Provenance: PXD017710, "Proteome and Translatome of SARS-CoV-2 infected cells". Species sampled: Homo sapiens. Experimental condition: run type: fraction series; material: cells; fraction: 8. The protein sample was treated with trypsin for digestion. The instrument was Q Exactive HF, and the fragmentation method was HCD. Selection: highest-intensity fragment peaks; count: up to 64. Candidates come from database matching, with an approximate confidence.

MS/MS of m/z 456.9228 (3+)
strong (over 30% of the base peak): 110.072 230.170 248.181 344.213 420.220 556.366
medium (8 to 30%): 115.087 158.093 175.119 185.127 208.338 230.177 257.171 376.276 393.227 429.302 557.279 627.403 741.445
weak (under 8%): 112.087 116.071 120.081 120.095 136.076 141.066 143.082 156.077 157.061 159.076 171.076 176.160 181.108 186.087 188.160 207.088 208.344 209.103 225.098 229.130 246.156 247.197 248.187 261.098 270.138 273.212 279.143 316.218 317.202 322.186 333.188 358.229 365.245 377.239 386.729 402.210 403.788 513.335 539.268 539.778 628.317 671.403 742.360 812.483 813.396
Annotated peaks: 110.07 [immonium H] | 230.17 [intact tag] | 344.21 [b1] | 420.22 [y4] | 556.37 [b3] | 175.12 [y1] | 627.40 [b4] | 429.30 [a2] | 158.09 [y1-NH3] | 741.45 [b5] | 557.28 [y5] | 229.13 [y2-NH3] | 209.10 [int. AH] | 333.19 [y3] | 628.32 [y6] | 225.10 [int. HS] | 279.14 [y5 2+] | 112.09 [immonium R-NH3] | 813.40 [y8] | 186.09 [int. AN] | 181.11 [int. AH-CO] | 316.22 [a1] | 812.48 [b6] | 246.16 [y2] | 742.36 [y7] | 402.21 [y4-H2O] | 159.08 [int. SA] | 270.14 [y5-H2O 2+] | 141.07 [int. SA-H2O] | 539.27 [y5-H2O] | 207.09 [int. HS-H2O]
Putative peptide: [+229.1629]-NLVANAHSSAR [99%]
Modified residues: a TMT 6/10/11-plex tag on the N-terminus
Precursor error: -0.5 ppm
Bonds covered: 9 of 10
From protein: Perilipin-4 (PLIN4, Q96Q06)
Protein positions: 34-44
Neutral mass: 1367.747 Da
Stretches of unproven order: L2-V3